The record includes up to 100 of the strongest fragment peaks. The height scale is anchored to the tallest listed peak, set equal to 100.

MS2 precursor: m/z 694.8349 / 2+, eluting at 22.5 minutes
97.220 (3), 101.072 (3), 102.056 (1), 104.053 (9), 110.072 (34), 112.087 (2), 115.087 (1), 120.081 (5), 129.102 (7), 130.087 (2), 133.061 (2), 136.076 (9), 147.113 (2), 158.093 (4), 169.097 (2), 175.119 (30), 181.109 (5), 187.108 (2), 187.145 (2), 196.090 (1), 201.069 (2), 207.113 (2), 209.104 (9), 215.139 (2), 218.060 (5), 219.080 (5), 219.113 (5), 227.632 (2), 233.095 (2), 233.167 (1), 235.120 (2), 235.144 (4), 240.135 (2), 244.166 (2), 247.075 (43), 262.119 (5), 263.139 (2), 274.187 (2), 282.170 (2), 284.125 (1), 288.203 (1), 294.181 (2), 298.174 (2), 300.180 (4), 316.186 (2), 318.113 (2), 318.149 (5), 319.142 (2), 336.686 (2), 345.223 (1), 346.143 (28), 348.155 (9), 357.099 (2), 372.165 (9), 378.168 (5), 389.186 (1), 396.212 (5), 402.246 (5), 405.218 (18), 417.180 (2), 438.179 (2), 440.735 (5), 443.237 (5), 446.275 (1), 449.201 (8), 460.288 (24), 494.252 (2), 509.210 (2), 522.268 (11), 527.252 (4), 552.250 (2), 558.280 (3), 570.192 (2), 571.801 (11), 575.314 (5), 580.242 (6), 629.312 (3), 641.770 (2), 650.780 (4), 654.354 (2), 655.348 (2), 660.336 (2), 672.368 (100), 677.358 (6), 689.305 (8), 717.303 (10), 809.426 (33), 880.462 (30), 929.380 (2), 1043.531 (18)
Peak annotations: 175.119: y1, 288.203: y2, 460.288: y4, 575.314: y5, 672.368: y6, 336.686: y6^2, 809.426: y7, 405.218: y7^2, 880.462: y8, 440.735: y8^2, 1043.531: y9, 522.268: y9^2, 571.801: y10^2, 629.312: y11^2, 247.075: b2, 346.143: b3, 509.210: b4, 580.242: b5, 717.303: b6, 929.380: b8, 158.093: y1-17, 654.354: y6-18, 655.348: y6-17, 396.212: y7-18^2, 219.080: a2, 318.149: a3, 552.250: a5, 689.305: a6, 181.109: int(AH-28), 187.145: int(TL-28), 209.104: int(AH), 215.139: int(TL), 235.120: int(HP), 235.144: int(VY-28), 263.139: int(VY), 284.125: int(PDA), 372.165: int(YAH), 378.168: int(DVY), 449.201: int(DVYA), 104.053: immonium M, 110.072: immonium H, 112.087: immonium R-17, 136.076: immonium Y
Top hit: MDVYAHPDATLR 0.99
Modified residues: none | Elemental formula: C60H93N17O19S | Mass error: -0.1 ppm | Matched intensity: 80% | Protein's organism: Myxococcus xanthus | Measured neutral mass: 1387.655 Da

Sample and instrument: Derived from Myxococcus xanthus DK 1622. Recorded for this sample: strain: DK1622 derivative. Digest: trypsin. Acquisition instrument: Q Exactive.